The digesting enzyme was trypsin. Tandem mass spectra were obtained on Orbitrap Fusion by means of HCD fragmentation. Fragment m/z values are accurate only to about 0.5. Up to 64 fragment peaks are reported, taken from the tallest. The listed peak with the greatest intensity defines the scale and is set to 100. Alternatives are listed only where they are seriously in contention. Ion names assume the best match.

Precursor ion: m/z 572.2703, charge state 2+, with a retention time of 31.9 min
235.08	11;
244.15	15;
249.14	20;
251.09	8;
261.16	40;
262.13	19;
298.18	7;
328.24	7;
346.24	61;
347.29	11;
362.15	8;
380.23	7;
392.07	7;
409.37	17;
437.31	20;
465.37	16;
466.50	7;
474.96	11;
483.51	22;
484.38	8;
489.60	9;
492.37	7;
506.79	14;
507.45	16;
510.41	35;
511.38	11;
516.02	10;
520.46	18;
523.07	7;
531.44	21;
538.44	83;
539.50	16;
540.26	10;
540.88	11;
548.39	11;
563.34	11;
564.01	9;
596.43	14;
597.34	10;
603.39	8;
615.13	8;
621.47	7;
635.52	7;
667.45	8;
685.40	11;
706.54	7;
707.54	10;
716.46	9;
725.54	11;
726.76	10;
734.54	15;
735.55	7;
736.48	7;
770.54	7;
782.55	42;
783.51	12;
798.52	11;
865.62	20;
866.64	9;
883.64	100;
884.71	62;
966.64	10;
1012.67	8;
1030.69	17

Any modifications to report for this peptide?
Yes. Modification(s): oxidation on M2.

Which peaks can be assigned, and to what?
249.14 = y2+ +TE | 346.24 = y3+ +P | 483.51 = y4+ +H | 596.43 = y5+ +L | 725.54 = y6+ +E | 782.55 = y7+ +G | 392.07 = y7++ | 883.64 = y8+ +T | 1030.69 = y9+ +M[Oxidation] | 516.02 = y9++ | 261.16 = b2+ +LM[Oxidation] | 362.15 = b3+ +T | 548.39 = b5+ +GE | 798.52 = b7+ +LH | 328.24 = y3-H2O+ | 465.37 = y4-H2O+ | 1012.67 = y9-H2O+ | 770.54 = a7+ | 563.34 = p-H2O++ | 484.38 = y4+ isotope | 783.51 = y7+ isotope | 884.71 = y8+ isotope

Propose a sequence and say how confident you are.
1. LM[Oxidation]TGELHPTE, 99%

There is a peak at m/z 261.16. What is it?
The peak at m/z 261.16 is b2+: the first 2 residues (LM), charge 1+.

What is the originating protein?
ABC transporter F family member 1 (ABCF1, Q9FJH6), residues 425 to 434.

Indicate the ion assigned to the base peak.
The identity of the m/z 883.64 peak is y8+: the last 8 residues (TGELHPTE), charge 1+.